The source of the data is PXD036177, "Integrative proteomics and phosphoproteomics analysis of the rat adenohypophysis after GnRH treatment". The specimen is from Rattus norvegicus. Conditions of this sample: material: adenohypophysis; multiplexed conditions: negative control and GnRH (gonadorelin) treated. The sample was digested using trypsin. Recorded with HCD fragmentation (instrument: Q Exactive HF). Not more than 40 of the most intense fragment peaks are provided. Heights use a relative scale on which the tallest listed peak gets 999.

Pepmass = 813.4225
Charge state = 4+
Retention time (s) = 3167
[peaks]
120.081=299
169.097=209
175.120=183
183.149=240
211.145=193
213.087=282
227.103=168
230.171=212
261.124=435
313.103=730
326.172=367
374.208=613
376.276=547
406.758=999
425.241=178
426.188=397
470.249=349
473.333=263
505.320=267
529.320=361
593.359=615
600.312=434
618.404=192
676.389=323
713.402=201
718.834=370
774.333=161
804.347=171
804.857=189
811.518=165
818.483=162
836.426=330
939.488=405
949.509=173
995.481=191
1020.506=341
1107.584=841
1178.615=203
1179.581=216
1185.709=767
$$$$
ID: [+229.1629]-EAVFC[+57.0215]LDDQELVPDLVAPAPELPAEQR
Probability: 90%
Runners-up: nothing close
Modified residues: a TMT 6/10/11-plex tag on the N-terminus and carbamidomethylation on C5
Elemental formula: C141[13C]4H229N34[15N]O47S
Monoisotopic mass: 3249.6430 Da
Precursor error: +5.5 ppm
Backbone bonds with an ion: 10 of 26
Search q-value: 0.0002
What each peak is:
120.08,imm F
175.12,y1
230.17,intact tag
326.17,PDL internal
425.24,LVPD internal
470.25,y8++
529.32,b3
600.31,y5
676.39,b4
713.40,y6
836.43,b5
939.49,y8
949.51,b6
1107.58,y10
1178.62,y11